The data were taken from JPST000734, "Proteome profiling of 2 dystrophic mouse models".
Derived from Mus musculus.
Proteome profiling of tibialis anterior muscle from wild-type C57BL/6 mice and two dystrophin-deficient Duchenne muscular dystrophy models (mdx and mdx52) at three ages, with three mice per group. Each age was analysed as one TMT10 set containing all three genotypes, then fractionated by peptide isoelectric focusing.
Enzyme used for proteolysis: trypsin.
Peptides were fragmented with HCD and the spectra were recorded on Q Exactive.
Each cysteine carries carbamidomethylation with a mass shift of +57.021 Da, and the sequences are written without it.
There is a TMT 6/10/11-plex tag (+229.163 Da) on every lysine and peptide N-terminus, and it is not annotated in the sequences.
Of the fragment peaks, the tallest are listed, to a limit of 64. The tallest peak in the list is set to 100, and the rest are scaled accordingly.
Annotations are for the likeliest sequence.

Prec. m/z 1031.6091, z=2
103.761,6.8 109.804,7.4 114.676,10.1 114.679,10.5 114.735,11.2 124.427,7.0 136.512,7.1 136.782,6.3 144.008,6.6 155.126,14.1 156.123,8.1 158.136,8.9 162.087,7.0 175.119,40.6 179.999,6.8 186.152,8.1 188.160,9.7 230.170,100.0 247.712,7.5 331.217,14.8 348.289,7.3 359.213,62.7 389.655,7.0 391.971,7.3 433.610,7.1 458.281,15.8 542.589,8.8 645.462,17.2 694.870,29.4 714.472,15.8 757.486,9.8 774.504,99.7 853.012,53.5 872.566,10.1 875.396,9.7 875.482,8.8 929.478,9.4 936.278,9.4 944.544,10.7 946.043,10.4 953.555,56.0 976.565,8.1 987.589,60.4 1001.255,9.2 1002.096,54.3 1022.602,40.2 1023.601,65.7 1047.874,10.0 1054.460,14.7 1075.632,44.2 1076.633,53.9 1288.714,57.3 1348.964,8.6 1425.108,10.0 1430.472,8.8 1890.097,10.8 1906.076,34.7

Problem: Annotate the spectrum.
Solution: 175.119 y1 | 230.170 intact tag | 331.217 a1 | 359.213 b1 | 458.281 b2 | 645.462 y3 | 774.504 y4 | 872.566 b4 | 976.565 y6 | 987.589 b5 | 1022.602 precursor-H2O²⁺ | 1075.632 y7 | 1076.633 y7 13C | 1288.714 b8

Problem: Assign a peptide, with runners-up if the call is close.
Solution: EVGKDVSDEKLR 99%

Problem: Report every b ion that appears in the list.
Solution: b1, b2, b4, b5 and b8.

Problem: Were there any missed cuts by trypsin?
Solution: The chain stayed uncut after K4 and K10, which makes 2.